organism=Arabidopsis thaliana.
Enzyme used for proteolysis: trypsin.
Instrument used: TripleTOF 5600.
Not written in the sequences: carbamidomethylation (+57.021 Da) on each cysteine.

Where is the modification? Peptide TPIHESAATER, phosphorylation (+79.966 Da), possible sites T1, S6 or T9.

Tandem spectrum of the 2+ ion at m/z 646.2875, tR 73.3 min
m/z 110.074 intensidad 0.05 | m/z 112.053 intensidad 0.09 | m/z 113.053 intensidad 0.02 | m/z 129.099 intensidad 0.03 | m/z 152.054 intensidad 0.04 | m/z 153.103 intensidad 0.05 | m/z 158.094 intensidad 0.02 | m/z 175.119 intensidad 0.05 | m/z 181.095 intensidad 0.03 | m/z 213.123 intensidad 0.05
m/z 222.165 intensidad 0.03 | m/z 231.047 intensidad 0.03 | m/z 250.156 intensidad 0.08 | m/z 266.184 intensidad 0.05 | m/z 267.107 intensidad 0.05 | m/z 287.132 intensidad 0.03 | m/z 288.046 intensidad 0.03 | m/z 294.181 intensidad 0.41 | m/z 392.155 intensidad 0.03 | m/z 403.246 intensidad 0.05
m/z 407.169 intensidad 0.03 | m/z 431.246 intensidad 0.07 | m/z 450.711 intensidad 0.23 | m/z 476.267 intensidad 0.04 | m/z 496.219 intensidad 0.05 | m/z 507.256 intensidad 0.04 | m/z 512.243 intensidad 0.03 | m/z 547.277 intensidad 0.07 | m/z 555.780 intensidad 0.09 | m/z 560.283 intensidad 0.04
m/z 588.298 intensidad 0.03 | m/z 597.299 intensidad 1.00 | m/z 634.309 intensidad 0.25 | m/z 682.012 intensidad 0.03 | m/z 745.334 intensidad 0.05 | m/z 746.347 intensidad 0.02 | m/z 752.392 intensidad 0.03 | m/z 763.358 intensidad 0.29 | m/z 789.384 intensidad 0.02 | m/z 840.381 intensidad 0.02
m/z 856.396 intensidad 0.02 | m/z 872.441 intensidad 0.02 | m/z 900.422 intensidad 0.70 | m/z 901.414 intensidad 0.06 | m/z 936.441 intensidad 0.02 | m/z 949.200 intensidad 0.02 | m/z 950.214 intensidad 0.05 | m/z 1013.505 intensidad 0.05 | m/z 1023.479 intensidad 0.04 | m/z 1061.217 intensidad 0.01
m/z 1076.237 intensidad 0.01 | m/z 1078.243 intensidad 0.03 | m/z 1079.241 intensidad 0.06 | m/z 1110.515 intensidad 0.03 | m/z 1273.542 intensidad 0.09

Site assignment: T1 (T[+79.9663]PIHESAATER). The signal assigned to y6 at 634.309, y7 at 763.358 and y8 at 900.422 is compatible with T1 and not with S6. There is a fit between y6 at 634.309, y7 at 763.358 and y8 at 900.422 and T1, and none between y6 at 634.309, y7 at 763.358 and y8 at 900.422 and T9.

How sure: confident, 99%
Marked peaks:
175.12	y1
547.28	y5
634.31	y6
763.36	y7
900.42	y8
450.71	y8^2
1013.51	y9
507.26	y9^2
555.78	y10^2
392.16	b3
158.09	y1-17
287.13	y2-17
745.33	y7-18
181.10	b2-98
294.18	b3-98
431.25	b4-98
560.28	b5-98
789.38	b8-98
597.30	parent-98^2
267.11	int HE